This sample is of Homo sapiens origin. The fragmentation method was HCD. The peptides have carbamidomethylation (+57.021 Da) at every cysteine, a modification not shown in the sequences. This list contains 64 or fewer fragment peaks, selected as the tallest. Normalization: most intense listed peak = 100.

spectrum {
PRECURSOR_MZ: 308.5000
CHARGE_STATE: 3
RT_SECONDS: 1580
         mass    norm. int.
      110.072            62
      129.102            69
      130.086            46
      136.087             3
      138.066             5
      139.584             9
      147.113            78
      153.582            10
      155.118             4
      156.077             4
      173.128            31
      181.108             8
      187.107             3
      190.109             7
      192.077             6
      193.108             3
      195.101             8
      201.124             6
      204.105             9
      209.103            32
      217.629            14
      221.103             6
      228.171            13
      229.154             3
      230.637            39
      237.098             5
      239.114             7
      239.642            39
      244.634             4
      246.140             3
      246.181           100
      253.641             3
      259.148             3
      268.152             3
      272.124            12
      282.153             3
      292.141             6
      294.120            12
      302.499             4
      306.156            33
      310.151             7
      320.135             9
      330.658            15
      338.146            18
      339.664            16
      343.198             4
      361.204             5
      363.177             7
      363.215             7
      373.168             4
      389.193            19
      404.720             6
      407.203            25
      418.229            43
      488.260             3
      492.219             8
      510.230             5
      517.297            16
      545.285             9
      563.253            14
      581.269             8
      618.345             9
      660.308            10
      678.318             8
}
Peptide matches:
  PAHTVGDVK [90%]
Modified residues: none | Chemical formula: C40H66N12O13 | Neutral mass: 922.478 Da | Order not fixed by the main ion series: P1-H3
What each peak is:
- 110.072: Imm-H
- 129.102: y1-H2O
- 130.086: y1-NH3
- 147.113: y1
- 153.582: b3^2
- 173.128: internal TV-CO
- 181.108: y3^2
- 195.101: b4-H2O^2
- 201.124: internal TV
- 204.105: b4^2
- 209.103: internal AH
- 221.103: internal HT-H2O
- 228.171: y2-H2O
- 229.154: y2-NH3
- 239.114: internal HT
- 244.634: b5-H2O^2
- 246.181: y2
- 253.641: b5^2
- 272.124: internal VGD
- 282.153: b6^2
- 292.141: internal AHT-H2O
- 302.499: parent-H2O^3
- 306.156: b3
- 310.151: internal AHT
- 330.658: b7-H2O^2
- 339.664: b7^2
- 343.198: y3-H2O
- 361.204: y3
- 373.168: internal TVGD
- 404.720: y8-H2O^2
- 407.203: b4
- 418.229: y4
- 488.260: b5-H2O
- 517.297: y5
- 545.285: b6-H2O
- 618.345: y6
- 660.308: b7-H2O
- 678.318: b7